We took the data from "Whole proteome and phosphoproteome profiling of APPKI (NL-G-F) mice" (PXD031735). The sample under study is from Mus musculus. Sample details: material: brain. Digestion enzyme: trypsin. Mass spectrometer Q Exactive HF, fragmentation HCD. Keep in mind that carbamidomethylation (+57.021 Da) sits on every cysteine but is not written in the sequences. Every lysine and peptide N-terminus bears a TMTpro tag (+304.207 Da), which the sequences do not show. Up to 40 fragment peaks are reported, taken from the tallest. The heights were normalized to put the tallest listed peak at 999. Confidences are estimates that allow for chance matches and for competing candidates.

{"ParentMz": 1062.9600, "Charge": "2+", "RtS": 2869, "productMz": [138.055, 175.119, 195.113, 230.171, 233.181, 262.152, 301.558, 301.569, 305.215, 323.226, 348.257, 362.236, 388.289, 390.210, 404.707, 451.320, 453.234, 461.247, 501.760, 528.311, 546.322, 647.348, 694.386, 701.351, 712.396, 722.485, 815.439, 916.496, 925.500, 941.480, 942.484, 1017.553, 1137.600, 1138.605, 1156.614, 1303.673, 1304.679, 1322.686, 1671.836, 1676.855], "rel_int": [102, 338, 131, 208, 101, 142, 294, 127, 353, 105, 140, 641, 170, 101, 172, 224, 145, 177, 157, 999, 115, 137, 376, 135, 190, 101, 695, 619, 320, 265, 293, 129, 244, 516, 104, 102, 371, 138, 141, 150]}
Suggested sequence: GPS[Phospho]PS[Phospho]PVGS[Phospho]PASVAQSR
Assignment confidence: 45%
Matched peaks: y1 175.12; y2 262.15; whole tag 305.22; b1 362.24; y3 390.21; y4 461.25; b3-H3PO4 528.31; y6 647.35; y8 815.44; y10-H3PO4 941.48; y10-H3PO4 isotope 942.48; y12-H3PO4 1137.60